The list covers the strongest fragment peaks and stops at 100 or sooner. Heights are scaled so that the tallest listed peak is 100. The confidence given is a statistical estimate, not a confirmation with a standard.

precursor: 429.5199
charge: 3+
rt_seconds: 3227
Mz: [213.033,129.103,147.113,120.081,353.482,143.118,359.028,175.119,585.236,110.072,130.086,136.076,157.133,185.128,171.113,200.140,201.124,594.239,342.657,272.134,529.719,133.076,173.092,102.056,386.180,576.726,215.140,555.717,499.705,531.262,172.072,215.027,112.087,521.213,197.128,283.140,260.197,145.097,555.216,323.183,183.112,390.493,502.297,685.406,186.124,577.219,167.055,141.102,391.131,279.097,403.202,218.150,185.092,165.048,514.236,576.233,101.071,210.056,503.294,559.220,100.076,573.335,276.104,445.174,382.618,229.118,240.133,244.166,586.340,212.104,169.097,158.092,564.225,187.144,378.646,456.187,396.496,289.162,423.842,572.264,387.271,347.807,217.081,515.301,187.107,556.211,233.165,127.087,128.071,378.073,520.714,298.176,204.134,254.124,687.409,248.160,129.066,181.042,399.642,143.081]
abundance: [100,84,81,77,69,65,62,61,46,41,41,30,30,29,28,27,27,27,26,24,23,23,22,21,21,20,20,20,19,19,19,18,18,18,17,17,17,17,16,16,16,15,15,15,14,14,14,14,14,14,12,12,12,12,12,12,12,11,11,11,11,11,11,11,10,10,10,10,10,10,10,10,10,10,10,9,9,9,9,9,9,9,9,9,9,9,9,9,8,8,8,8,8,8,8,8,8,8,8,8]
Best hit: VEFINDQNNR plus a calcium ion in place of two protons (+37.947 Da), site not determined (0.90)
Ions assigned: y1 +R (175.119), y2 +N (289.162), y3 +N (403.202), y4 +Q (531.262), y6^2+ +ND[+37.9469] (399.642), y7^2+ +I (456.187), y8^2+ +F (529.719), y8^3+ (353.482), y9^2+ +E (594.239), y9^3+ (396.496), b2 +VE (229.118), y1-NH3 (158.092), y2-NH3 (272.134), y3-NH3 (386.180), y4-NH3 (514.236), y6-NH3^2+ (391.131), y8-H2O^2+ (520.714), y8-NH3^2+ (521.213), y9-H2O^2+ (585.236), a2 (201.124), parent-NH3^3+ (423.842), imm(Q) (101.071), imm(E) (102.056), imm(R-NH3) (112.087), imm(F) (120.081)

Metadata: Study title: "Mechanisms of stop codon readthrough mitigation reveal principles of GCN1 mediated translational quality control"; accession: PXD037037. Species listed for the study: Caenorhabditis elegans and Homo sapiens. The protein sample was treated with trypsin for digestion. Recorded with HCD fragmentation (instrument: Q Exactive HF).